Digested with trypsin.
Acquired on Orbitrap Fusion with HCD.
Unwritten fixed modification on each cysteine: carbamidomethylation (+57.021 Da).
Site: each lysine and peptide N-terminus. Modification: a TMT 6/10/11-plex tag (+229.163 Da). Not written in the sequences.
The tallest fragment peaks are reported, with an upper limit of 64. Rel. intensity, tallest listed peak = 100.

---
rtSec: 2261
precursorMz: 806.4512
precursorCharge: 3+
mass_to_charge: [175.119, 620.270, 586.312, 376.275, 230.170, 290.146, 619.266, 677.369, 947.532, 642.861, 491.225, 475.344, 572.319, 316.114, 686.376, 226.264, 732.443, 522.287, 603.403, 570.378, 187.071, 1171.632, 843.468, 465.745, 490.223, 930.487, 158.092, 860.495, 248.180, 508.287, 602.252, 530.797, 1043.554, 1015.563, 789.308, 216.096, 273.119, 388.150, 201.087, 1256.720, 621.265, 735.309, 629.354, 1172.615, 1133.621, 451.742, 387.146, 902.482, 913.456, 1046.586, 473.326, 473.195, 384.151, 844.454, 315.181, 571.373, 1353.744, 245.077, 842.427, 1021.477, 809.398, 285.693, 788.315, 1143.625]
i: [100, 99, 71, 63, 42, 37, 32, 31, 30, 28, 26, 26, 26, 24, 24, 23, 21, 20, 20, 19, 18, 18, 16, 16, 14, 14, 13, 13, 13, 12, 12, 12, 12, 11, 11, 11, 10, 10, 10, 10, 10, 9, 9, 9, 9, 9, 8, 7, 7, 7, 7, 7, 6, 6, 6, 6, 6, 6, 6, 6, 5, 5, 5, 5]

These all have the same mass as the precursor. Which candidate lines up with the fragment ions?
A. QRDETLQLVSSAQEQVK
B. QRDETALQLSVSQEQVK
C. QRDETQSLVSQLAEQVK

Which one? B, QRDETALQLSVSQEQVK.

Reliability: 0.99
Fragment annotation: 230.170: whole tag | 315.181: b3++ | 376.275: y1 | 465.745: b6++ | 473.195: int. SQEQ | 475.344: y2 | 522.287: b7++ | 586.312: b8++ | 603.403: y3 | 629.354: b3 | 642.861: b9++ | 677.369: b10-H2O++ | 686.376: b10++ | 732.443: y4 | 842.427: b5-NH3 | 843.468: b13++ | 860.495: y5 | 902.482: a6 | 913.456: b6-NH3 | 930.487: b6 | 947.532: y6 | 1043.554: b7 | 1046.586: y7 | 1133.621: y8 | 1143.625: a8 | 1171.632: b8 | 1353.744: b10-H2O